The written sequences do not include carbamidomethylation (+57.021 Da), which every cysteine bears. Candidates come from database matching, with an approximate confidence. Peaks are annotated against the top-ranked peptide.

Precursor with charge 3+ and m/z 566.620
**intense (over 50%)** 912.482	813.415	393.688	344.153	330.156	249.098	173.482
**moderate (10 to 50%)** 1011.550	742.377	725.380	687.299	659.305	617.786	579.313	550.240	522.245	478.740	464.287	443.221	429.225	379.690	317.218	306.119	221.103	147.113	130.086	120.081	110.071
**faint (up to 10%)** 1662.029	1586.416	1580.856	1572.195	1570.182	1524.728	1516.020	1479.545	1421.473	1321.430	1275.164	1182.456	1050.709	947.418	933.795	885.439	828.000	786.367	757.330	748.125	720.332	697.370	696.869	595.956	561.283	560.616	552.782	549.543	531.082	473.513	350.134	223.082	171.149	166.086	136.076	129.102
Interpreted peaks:
y(1) +K: 147.113
y(3) +GI: 317.218
y(4) +F: 464.287
y(5) +D: 579.313
y(6) +Y: 742.377
y(7) +A: 813.415
y(8) +V: 912.482
y(9) +V: 1011.550
y(12)(2+) +PFH: 696.869
y(13)(2+) +G: 725.380
b(2) +[-17.0265]-QH: 249.098
b(3) +G: 306.119
b(5) +PF: 550.240
b(6) +H: 687.299
b(6)(2+): 344.153
b(7) +V: 786.367
b(7)(2+): 393.688
b(8) +V: 885.439
b(8)(2+): 443.221
b(9)(2+) +A: 478.740
b(11)(2+) +YD: 617.786
y(1)-18: 129.102
y(1)-17: 130.086
a(2): 221.103
a(5): 522.245
a(6): 659.305
prec-18(3+): 560.616
int. AYD: 350.134
Imm-H: 110.071
Imm-F: 120.081
Imm-Y: 136.076
y(12)(2+)+i: 697.370
Top hit: [-17.0265]-QHGPFHVVAYDFGIK - 0.99
PTMs: cyclisation to pyroglutamate on the N-terminus
Calculated monoisotopic mass: 1696.8362 Da
Matched intensity: 67%
Bonds covered: 11 of 14
Taxon: Chlamydomonas reinhardtii
Measured neutral mass: 1696.838 Da
Residues whose order the peaks leave open: Q1-H2, P4-F5, G13-I14

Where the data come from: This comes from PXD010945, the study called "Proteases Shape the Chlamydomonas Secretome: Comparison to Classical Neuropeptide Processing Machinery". Species sampled: Chlamydomonas reinhardtii. Sample conditions: material: soluble secretome of mating gametes; extract: SDS-PAGE gel slice, tryptic digest. The protease used was trypsin. The measurements used Orbitrap Fusion as the mass spectrometer and HCD for fragmentation.